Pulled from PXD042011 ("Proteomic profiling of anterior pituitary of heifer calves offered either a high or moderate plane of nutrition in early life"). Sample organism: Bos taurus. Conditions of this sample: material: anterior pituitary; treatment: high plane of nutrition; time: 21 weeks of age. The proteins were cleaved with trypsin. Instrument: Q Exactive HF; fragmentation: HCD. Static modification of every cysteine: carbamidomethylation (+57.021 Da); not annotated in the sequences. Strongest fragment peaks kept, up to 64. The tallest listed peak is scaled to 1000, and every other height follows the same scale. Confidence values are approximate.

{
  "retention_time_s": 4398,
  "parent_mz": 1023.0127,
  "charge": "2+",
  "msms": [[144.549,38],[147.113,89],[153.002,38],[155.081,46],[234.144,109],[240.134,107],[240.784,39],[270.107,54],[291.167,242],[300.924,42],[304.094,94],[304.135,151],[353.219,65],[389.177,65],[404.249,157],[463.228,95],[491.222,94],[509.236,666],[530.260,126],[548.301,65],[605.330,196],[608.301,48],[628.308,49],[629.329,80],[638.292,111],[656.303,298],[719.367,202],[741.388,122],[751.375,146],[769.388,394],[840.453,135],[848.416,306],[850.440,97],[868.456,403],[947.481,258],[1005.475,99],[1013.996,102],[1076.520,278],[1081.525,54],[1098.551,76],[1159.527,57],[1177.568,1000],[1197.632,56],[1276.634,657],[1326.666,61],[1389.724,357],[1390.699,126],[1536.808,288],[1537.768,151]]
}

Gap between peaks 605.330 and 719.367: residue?
The match is asparagine (N): gap 114.037, residue mass 114.043.

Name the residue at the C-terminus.
K = lysine.

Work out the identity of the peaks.
y12 (1177.568), b5 (509.236), y13 (1276.634), b8 (868.456), b7 (769.388), y14 (1389.724), y9 (848.416), b6 (656.303), y15 (1536.808), y11 (1076.520), y10 (947.481), y3 (291.167), y8 (719.367), y7 (605.330), y4 (404.249), b7-18 (751.375), a7 (741.388), b6-18 (638.292), y2 (234.144), b2 (240.134), p-18^2+ (1013.996), b8-18 (850.440), b5-18 (491.222), y1 (147.113), b10 (1098.551), y6 (548.301), b12 (1326.666), b10-17 (1081.525), internal-GPD (270.107), a6 (628.308), internal-GP (155.081)

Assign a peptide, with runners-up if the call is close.
(pyro)-QKGPDFLVTEVENGGSLGSK
Confidence: 99%

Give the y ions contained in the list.
y1, y2, y3, y4, y6, y7, y8, y9, y10, y11, y12, y13, y14 and y15.